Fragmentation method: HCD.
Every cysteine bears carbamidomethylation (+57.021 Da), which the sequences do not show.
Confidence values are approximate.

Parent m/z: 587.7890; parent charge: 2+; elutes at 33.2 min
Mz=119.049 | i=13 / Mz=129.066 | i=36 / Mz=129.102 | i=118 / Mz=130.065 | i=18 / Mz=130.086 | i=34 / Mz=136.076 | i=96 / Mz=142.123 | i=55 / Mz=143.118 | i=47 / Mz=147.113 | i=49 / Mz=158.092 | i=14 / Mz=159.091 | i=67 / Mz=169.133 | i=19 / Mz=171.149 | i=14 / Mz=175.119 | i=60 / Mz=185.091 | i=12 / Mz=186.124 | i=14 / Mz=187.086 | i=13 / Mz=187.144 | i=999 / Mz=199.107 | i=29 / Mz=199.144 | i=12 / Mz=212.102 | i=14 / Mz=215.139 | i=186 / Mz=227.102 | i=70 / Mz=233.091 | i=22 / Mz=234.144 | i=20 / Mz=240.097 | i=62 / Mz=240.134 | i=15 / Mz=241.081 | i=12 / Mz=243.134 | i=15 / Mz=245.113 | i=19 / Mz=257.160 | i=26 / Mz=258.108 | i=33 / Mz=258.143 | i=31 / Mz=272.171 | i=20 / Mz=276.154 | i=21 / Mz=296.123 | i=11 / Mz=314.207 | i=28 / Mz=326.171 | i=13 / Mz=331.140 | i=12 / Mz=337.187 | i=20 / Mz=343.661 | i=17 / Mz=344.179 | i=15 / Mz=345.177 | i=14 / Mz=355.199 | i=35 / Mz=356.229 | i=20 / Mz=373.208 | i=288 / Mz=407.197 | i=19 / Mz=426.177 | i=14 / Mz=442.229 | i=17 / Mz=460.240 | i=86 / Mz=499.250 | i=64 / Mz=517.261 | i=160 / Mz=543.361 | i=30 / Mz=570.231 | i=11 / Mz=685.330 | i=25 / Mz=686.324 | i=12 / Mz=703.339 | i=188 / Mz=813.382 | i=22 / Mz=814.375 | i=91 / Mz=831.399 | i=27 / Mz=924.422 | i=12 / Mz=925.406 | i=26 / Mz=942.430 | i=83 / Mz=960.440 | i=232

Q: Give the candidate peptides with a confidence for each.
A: TIEQWGSPEK (very strong)

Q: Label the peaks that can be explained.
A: y1-H2O at 129.102 | y1-NH3 at 130.086 | y1 at 147.113 | immonium W at 159.091 | int(SP) at 185.091 | a2 at 187.144 | int(PE-CO) at 199.107 | b2 at 215.139 | int(PE) at 227.102 | int(EQ-H2O) at 240.097 | int(IE) at 243.134 | int(EQ) at 258.108 | y2-H2O at 258.143 | y2 at 276.154 | b3-H2O at 326.171 | int(WGS) at 331.140 | y6-NH3^2 at 343.661 | b3 at 344.179 | y3-H2O at 355.199 | y3 at 373.208 | y7-H2O^2 at 407.197 | y4-H2O at 442.229 | y4 at 460.240 | y5-H2O at 499.250 | y5 at 517.261 | y6-H2O at 685.330 | y6 at 703.339 | y7-H2O at 813.382 | y7-NH3 at 814.375 | y7 at 831.399 | y8-H2O at 942.430 | y8 at 960.440

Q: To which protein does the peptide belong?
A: E3 ubiquitin-protein ligase NEDD4-like (NEDD4L, Q96PU5), residues 926 to 935.

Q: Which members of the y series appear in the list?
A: y1, y2, y3, y4, y5, y6, y7 and y8.